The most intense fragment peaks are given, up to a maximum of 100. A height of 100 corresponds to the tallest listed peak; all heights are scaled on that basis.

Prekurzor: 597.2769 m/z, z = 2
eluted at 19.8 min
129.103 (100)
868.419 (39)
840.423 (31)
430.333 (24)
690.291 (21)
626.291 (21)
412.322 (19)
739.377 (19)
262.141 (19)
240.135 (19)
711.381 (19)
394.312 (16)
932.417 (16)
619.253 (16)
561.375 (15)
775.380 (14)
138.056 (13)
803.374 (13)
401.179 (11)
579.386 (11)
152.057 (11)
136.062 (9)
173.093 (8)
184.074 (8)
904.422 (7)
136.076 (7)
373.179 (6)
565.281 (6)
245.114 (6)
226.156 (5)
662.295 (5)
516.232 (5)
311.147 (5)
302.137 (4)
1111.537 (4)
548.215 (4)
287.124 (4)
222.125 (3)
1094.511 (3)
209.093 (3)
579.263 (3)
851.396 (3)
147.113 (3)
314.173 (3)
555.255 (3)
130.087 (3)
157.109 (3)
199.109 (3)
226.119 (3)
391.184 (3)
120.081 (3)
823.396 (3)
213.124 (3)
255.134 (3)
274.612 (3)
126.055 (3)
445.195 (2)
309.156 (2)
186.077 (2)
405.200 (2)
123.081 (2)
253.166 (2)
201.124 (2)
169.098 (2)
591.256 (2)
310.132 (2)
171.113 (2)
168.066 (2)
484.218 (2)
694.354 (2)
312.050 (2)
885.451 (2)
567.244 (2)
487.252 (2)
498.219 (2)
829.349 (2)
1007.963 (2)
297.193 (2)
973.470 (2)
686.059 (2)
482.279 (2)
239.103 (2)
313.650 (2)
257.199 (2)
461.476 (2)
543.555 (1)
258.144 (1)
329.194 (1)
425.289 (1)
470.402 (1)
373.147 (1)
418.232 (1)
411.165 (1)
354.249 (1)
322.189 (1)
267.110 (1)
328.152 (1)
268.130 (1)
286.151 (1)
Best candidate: REDM[Oxidation]AALEKD (0.99)
Formula: C47H80N14O20S | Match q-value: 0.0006 | Measured neutral mass: 1192.539 Da | Stretches of unproven order: R1-E2, K9-D10
Assigned peaks: b8-CH4SO 868.419 | b6 690.291 | b6-CH4SO 626.291 | b7-CH4SO 739.377 | y2 262.141 | b8 932.417 | b5 619.253 | a7 775.380 | b7 803.374 | b3 401.179 | a8 904.422 | prec-CH4SO 2+ 565.281 | y2-NH3 245.114 | a6 662.295 | b4 548.215 | b5-CH4SO 555.255 | y3 391.184 | a5 591.256 | b5 2+ 310.132 | b4-CH4SO 484.218 | b2 286.151

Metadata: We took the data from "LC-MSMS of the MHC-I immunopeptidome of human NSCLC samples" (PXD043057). Material from Homo sapiens was analysed. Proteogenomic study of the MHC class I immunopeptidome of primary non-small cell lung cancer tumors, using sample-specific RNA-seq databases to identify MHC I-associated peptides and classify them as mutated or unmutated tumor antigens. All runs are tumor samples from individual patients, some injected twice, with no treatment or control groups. The sample: material: lung tumor tissue; clinical group: non-small cell lung carcinoma; extract: MHC class I immunoprecipitation (W6/32), eluted peptides. The samples were not digested with a protease. Tandem mass spectra were obtained on orbitrap.